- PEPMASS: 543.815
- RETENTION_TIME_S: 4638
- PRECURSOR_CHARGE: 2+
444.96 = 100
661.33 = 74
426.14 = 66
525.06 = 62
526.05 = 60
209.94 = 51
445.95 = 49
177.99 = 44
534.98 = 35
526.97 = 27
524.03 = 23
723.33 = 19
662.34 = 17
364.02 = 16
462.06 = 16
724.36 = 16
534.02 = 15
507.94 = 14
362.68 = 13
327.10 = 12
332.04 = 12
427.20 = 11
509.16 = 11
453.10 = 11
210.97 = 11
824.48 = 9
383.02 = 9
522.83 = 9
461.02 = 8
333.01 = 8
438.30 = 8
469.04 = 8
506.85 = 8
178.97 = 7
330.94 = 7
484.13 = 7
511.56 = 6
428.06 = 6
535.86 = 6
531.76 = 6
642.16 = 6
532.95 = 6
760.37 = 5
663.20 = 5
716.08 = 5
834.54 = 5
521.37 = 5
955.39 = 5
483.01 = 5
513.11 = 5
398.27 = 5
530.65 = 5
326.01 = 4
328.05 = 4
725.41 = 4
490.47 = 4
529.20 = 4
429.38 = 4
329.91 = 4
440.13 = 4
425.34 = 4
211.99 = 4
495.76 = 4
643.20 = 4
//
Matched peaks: 364.02 [y3], 661.33 [y6], 760.37 [y7], 327.10 [b3], 426.14 [b4], 723.33 [b7], 824.48 [b8], 209.94 [b2-18], 398.27 [a4], 534.98 [prec-18^2], 427.20 [b4 iso1], 662.34 [y6 iso1]
Leading candidate: LNVVPTVTML
Estimated confidence: 0.98
Formula: C49H87N11O14S; Calculated monoisotopic mass: 1085.6155 Da; Share of listed intensity explained: 32%; Bond coverage: 4 of 9; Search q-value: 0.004

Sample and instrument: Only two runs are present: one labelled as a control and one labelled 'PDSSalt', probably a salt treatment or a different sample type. Protease used: trypsin. The peptide ions were fragmented by CID. Fragment masses are of low resolution, good to about 0.5 m/z.